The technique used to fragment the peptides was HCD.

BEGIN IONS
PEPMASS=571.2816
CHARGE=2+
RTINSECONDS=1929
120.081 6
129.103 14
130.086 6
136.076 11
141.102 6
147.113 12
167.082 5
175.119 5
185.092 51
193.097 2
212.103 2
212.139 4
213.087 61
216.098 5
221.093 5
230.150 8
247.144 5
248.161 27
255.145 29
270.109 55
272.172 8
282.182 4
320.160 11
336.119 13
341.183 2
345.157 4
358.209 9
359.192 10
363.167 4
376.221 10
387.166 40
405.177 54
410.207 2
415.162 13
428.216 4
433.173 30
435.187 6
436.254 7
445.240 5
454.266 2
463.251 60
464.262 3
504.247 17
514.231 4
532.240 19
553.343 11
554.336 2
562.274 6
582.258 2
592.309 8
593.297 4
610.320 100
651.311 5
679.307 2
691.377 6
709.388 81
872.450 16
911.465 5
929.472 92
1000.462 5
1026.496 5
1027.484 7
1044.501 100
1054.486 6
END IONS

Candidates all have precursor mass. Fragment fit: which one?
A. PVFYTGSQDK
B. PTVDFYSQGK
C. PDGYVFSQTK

PDGYVFSQTK, option C. Number of matched b and y ions: 2 for A, 2 for B and 14 for C.

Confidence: 99%
Annotated peaks: {"1044.501": "y9+", "610.320": "y5+", "929.472": "y8+", "709.388": "y6+", "213.087": "b2+", "463.251": "y4+", "270.109": "b3+", "405.177": "a4+", "185.092": "a2+", "433.173": "b4+", "248.161": "y2+", "532.240": "b5+", "504.247": "a5+", "872.450": "y7+", "129.103": "y1-H2O+", "336.119": "int(DGY)", "415.162": "b4-H2O+", "147.113": "y1+", "320.160": "int(GYV)", "136.076": "imm Y", "376.221": "y3+", "359.192": "y3-NH3+", "358.209": "y3-H2O+", "230.150": "y2-H2O+", "592.309": "y5-H2O+", "130.086": "y1-NH3+", "562.274": "precursor-H2O++", "691.377": "y6-H2O+", "435.187": "int(DGYV)", "120.081": "imm F", "247.144": "int(VF)", "221.093": "int(GY)", "651.311": "a6+", "1026.496": "y9-H2O+", "911.465": "y8-H2O+", "445.240": "y4-H2O+", "216.098": "int(SQ)", "428.216": "y7-NH3++", "345.157": "int(FSQ-H2O)", "514.231": "b5-H2O+", "363.167": "int(FSQ)", "593.297": "y5-NH3+", "410.207": "int(YVF)", "679.307": "b6+", "193.097": "int(GY-CO)"}